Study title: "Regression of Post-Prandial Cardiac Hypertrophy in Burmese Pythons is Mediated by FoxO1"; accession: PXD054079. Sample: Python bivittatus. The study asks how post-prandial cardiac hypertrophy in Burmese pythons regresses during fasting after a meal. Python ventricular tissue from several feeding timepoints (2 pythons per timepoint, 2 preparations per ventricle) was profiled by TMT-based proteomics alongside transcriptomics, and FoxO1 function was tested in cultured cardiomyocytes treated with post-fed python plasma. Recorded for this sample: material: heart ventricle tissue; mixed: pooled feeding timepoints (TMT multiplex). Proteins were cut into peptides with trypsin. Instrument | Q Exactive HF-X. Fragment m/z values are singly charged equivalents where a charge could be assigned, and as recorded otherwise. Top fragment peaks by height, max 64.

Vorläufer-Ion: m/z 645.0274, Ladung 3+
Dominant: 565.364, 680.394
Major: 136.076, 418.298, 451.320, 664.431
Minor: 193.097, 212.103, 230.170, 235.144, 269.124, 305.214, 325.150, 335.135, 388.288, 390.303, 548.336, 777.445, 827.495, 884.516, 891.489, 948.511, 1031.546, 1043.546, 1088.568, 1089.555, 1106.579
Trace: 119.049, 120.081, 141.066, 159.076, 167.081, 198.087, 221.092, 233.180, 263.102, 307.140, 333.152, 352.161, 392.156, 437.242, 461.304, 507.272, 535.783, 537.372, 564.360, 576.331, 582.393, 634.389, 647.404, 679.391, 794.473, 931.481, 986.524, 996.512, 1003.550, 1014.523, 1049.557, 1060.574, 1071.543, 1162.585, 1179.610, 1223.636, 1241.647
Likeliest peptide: [+304.2071]-LFDPNGTGYVNK[+304.2071], 0.99
Molecular formula: C76[13C]14H139N17[15N]4O25; Calculated monoisotopic mass: 1932.0602 Da; Precursor mass error: +0.1 ppm; Backbone bonds with an ion: 10 of 11; Precursor neutral mass: 1932.060 Da
Ions assigned: b3 680.394; b2 565.364; imm Y 136.076; y3 664.431; y1 451.320; b1 418.298; b6 948.511; b5 891.489; int(PN) 212.103; intact tag 305.214; b8 1106.579; y5 884.516; y2-NH3 548.336; b4 777.445; b8-H2O 1088.568; b7-H2O 1031.546; int(GY-CO) 193.097; b8-NH3 1089.555; a1 390.303; y4 827.495; int(PNG) 269.124; int(GY) 221.092; y3-NH3 647.404; b7 1049.557; int(GT) 159.076; a2 537.372; int(FD) 263.102; int(GT-H2O) 141.066; b6-NH3 931.481; imm F 120.081